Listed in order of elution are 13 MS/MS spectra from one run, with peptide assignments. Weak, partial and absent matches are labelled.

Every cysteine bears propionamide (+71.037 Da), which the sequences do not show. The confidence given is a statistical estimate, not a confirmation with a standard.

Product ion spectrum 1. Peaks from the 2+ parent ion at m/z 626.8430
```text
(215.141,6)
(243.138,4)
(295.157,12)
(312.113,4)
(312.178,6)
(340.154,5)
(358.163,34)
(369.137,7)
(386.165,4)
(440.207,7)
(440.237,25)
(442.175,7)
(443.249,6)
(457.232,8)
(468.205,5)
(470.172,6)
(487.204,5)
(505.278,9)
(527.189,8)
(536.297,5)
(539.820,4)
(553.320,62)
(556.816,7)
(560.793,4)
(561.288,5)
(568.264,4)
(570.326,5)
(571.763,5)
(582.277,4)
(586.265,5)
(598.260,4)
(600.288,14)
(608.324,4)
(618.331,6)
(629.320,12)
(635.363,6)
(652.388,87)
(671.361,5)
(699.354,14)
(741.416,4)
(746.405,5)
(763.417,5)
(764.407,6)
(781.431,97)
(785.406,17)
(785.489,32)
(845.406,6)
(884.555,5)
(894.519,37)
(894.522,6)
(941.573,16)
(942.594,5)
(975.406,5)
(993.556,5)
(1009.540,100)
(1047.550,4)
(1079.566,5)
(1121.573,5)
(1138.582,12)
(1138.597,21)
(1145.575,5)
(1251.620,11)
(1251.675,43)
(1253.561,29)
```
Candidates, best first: unidentified
A peptide near this m/z would explain some peaks: LEDLEVIQHR [z=2] - 312.178 = y2, 358.163 = b3, 440.237 = y3, 553.320 = y4, 600.288 = b5, 652.388 = y5, 699.354 = b6, 781.431 = y6, 894.519 = y7, 1009.540 = y8, 1138.582 = y9

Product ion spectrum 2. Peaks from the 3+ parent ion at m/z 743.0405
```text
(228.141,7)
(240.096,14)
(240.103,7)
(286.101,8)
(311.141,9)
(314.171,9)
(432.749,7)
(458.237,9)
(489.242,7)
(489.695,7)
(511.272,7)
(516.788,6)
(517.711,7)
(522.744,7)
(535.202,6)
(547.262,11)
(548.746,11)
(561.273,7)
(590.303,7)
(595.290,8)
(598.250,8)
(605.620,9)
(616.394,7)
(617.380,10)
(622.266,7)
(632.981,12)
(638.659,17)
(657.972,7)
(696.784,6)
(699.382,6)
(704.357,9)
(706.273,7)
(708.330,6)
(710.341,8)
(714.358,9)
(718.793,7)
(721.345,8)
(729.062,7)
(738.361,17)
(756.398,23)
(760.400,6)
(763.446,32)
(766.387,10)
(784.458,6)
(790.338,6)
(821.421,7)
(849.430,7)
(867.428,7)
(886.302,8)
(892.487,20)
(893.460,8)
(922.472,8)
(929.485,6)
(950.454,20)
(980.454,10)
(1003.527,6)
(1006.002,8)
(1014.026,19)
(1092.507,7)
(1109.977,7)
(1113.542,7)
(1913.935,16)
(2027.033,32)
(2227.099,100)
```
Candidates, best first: no peptide assigned

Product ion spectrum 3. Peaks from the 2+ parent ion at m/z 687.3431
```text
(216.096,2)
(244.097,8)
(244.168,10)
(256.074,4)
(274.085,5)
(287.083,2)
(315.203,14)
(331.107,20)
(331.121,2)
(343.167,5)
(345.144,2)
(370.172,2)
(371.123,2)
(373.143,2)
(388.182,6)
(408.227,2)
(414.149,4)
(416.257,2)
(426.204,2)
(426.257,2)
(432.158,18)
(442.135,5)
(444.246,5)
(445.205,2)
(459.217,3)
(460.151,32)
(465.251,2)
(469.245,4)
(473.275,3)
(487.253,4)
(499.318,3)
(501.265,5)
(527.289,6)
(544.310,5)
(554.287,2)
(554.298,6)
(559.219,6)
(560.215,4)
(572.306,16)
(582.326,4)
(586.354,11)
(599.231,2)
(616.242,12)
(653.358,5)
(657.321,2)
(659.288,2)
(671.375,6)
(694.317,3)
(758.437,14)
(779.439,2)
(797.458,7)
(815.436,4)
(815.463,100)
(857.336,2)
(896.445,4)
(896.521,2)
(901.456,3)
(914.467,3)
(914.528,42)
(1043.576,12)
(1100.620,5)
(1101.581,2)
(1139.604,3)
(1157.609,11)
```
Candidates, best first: no confident match

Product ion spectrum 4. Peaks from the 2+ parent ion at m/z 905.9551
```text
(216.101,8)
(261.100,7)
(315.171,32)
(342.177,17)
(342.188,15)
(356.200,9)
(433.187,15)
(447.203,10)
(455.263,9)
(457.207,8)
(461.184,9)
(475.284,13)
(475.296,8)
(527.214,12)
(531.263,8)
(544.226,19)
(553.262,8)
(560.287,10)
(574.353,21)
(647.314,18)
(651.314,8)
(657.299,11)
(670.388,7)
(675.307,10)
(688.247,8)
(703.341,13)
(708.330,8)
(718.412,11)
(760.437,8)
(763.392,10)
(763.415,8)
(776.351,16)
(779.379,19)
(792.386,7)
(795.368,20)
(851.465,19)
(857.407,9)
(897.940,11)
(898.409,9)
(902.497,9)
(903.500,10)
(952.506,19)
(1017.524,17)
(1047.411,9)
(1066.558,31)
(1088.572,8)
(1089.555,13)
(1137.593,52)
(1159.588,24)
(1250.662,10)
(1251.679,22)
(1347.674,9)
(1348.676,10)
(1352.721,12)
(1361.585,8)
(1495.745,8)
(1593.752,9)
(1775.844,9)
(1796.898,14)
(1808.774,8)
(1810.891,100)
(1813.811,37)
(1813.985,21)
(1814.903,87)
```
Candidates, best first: unknown

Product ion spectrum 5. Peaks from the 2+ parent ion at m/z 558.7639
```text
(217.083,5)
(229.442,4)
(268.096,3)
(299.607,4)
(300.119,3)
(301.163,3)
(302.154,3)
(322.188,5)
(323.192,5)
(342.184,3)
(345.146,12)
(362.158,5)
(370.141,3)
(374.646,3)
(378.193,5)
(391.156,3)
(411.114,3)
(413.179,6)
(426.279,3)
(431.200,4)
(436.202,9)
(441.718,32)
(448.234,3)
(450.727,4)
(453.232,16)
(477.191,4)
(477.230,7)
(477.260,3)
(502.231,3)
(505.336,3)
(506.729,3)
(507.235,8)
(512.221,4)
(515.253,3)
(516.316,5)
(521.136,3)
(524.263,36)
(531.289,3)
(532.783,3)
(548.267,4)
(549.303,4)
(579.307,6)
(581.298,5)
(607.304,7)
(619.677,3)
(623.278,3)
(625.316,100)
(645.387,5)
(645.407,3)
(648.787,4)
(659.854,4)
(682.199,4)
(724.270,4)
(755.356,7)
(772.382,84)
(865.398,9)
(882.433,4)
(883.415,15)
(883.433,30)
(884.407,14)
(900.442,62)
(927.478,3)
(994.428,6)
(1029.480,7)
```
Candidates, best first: none found

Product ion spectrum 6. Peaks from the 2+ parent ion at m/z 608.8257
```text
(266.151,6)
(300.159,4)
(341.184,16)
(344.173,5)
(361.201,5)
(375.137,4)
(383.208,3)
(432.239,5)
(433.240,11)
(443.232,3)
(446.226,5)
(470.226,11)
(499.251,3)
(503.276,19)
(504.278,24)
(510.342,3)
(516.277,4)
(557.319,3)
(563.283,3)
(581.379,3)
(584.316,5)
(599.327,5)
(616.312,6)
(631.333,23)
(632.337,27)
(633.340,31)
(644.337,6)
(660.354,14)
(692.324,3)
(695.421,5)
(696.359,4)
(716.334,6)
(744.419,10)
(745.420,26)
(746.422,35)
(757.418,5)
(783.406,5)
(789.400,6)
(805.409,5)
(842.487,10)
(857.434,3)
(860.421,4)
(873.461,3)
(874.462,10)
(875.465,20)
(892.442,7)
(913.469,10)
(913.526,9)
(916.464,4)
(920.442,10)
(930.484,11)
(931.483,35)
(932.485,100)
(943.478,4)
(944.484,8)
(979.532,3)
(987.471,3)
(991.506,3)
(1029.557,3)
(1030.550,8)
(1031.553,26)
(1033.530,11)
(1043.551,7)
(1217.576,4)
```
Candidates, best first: unidentified

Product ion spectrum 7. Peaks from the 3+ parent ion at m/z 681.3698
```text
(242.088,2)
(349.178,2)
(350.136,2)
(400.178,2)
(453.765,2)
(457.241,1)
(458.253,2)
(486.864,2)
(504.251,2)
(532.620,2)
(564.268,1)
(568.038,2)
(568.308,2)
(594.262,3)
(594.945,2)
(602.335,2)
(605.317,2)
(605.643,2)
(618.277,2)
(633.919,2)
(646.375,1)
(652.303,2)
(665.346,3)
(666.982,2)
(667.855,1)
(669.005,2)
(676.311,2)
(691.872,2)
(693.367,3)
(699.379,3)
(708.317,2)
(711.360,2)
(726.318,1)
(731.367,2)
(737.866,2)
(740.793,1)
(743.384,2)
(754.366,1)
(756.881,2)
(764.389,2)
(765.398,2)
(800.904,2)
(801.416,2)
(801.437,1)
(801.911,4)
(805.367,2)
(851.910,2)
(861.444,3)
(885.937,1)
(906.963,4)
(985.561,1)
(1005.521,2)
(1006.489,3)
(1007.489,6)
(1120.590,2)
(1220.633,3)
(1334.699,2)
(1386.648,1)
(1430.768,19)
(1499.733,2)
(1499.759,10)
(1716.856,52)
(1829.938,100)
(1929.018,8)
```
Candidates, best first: unknown

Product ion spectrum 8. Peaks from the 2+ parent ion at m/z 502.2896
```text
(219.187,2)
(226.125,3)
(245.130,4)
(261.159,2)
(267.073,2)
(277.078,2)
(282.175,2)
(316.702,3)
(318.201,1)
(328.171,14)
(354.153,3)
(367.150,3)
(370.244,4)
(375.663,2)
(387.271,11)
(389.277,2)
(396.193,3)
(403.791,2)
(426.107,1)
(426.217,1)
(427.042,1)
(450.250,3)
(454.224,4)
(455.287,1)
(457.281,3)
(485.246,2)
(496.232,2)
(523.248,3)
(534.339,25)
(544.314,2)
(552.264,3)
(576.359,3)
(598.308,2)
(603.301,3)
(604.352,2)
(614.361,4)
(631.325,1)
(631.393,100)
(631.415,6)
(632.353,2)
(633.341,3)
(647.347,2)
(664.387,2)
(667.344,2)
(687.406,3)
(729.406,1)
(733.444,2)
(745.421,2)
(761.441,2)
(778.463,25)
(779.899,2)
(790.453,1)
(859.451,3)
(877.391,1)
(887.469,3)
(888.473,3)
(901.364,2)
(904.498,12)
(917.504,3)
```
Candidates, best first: not identified

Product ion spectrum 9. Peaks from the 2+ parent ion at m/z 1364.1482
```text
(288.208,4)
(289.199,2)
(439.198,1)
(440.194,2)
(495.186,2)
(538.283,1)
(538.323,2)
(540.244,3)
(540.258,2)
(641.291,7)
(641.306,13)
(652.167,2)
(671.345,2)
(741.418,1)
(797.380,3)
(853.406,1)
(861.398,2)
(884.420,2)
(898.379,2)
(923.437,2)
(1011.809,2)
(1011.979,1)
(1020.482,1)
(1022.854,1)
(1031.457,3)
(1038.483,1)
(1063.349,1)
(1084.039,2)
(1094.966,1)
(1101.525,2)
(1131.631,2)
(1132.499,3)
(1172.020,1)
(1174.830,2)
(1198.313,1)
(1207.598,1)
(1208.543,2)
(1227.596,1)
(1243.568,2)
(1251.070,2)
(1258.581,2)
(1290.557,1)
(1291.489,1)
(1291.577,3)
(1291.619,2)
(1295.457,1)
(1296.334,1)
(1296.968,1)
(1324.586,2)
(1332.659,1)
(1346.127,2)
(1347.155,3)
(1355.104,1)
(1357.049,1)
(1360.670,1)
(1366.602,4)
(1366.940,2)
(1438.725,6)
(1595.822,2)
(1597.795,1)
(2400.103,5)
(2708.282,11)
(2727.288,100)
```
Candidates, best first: no peptide assigned

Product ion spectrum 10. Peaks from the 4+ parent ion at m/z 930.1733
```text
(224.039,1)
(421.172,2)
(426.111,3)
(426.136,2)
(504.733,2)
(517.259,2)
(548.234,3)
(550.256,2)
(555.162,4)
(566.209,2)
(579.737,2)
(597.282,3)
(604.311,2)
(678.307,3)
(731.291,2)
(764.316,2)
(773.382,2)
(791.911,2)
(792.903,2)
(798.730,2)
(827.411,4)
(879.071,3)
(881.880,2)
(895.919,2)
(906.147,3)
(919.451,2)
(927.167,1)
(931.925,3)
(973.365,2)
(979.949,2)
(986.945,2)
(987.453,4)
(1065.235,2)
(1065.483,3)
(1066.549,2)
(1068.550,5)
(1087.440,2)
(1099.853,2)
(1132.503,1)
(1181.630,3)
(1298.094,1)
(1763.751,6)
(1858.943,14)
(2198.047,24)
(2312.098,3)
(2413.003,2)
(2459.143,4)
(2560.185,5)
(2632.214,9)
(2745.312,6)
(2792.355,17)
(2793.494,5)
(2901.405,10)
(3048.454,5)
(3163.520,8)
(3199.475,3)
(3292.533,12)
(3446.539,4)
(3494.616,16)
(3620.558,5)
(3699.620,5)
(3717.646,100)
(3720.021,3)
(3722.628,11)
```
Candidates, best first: not identified

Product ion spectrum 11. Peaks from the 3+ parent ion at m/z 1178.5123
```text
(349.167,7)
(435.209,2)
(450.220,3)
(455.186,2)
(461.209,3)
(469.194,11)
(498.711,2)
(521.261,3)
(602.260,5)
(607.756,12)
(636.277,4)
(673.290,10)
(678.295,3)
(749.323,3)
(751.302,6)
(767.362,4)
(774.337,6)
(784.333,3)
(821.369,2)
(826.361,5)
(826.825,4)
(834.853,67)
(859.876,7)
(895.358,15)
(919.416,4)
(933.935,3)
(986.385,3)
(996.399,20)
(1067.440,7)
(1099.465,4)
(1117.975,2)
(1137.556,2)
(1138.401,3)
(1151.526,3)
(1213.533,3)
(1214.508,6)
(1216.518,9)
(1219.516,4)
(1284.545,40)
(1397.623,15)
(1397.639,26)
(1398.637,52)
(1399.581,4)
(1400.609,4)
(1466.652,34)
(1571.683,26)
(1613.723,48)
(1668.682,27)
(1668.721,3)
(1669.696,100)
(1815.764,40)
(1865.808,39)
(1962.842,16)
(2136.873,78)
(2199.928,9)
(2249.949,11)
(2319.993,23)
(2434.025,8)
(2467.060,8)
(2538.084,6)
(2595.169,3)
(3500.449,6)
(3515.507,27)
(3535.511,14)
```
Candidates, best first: unassigned

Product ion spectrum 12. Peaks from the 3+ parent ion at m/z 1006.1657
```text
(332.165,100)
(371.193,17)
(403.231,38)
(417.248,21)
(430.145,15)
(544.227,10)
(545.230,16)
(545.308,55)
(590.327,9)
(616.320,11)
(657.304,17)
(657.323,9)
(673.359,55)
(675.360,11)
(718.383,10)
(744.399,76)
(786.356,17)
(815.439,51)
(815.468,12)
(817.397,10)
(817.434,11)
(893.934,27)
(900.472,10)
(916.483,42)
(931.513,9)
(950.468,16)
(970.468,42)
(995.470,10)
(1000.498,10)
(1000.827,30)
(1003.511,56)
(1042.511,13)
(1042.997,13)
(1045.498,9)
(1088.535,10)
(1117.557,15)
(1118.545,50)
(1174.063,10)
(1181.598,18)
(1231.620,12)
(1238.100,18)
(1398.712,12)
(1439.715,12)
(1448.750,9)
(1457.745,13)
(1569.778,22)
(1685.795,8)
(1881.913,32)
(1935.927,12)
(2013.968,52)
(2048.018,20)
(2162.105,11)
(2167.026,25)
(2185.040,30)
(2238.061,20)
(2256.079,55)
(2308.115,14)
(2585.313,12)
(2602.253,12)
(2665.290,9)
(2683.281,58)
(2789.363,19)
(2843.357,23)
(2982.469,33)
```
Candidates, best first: unknown

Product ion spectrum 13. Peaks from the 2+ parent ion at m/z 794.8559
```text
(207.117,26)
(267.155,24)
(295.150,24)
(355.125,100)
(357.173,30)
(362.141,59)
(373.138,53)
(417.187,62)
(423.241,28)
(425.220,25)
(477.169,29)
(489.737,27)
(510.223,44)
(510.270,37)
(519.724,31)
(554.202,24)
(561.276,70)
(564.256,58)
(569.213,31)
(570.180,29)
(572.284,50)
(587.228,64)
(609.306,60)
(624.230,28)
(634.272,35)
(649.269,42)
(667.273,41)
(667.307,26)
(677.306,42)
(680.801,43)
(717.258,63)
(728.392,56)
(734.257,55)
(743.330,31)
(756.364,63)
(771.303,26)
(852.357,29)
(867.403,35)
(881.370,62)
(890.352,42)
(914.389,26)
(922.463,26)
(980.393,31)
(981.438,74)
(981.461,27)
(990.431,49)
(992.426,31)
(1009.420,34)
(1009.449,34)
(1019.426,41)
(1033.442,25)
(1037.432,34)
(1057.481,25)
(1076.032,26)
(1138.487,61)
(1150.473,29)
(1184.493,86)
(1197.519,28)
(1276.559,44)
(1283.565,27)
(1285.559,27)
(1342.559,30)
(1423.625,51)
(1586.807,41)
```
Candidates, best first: no reliable match

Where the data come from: This sample is of Homo sapiens origin. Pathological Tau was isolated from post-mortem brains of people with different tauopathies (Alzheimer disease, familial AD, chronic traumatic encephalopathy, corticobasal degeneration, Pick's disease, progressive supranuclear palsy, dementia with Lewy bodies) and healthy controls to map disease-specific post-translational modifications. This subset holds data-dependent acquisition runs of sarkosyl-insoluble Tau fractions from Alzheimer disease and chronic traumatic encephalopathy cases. Recorded for this sample: material: cerebral cortex; clinical group: Alzheimer disease; extract: sarkosyl-insoluble fraction. Digestion protease: trypsin. Spectrometer: timsTOF Pro.